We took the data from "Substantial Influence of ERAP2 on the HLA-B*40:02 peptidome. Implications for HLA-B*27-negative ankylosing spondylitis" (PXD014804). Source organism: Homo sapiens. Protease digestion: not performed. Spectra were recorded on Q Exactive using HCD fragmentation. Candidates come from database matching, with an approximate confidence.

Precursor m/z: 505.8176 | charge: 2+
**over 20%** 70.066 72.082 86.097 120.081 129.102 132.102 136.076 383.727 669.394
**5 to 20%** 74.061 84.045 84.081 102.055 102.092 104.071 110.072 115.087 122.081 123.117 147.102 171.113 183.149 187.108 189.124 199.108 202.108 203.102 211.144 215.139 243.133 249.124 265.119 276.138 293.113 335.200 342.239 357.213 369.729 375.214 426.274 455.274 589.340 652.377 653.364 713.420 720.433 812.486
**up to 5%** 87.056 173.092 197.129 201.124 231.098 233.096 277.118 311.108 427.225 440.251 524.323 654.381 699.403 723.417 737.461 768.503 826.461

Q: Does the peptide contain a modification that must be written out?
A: Modifications to report: none.

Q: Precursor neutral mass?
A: With 1.00728 as the proton mass, (m/z − 1.00728) × 2 = 1009.621 Da.

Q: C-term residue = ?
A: L/I = leucine or isoleucine.

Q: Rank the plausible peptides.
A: LEKAINPLL - 85%

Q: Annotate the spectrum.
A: 70.066: immonium P, 84.045: immonium E-H2O, 84.081: immonium K-NH3, 86.097: immonium L/I, 87.056: immonium N, 102.055: immonium E, 132.102: y1, 183.149: int. PL-CO, 211.144: int. PL, 215.139: a2, 243.133: b2, 335.200: b6²⁺, 342.239: y3, 375.214: b7-NH3²⁺, 383.727: b7²⁺, 669.394: b6, 768.503: y7